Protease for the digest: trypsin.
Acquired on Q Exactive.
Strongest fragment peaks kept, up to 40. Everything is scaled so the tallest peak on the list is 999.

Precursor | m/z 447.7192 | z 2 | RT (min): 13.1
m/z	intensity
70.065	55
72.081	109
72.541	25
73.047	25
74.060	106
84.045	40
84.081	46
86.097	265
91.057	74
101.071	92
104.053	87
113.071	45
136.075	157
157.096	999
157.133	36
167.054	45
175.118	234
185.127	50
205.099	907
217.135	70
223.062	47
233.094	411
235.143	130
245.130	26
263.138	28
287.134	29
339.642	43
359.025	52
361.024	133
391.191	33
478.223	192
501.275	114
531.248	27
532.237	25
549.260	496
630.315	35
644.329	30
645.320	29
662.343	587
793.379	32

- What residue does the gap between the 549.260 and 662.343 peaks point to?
  The residue matching the gap of 113.083 is leucine or isoleucine (L/I), residue mass 113.084.

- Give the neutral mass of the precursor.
  893.424 Da = 2 × (m/z − 1.00728).

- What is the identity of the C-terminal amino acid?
  Arginine, i.e. R.

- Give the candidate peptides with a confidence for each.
  TMLASSER (confidence 99%)

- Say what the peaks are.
  a2: 205.10
y6: 662.34
y5: 549.26
b2: 233.09
imm L/I: 86.10
y1: 175.12
y4: 478.22
a1: 74.06
imm M: 104.05
internal ML-CO: 217.14
internal LA: 185.13
imm E-H2O: 84.05
internal LA-CO: 157.13
y3: 391.19
y7: 793.38
y6-H2O: 644.33
y2-NH3: 287.13
y6-NH3: 645.32
y5-H2O: 531.25
internal ML: 245.13
y5-NH3: 532.24

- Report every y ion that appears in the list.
  y1, y3, y4, y5, y6 and y7.

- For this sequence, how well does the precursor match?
  The expected m/z is 447.7211, making the error -4.3 ppm.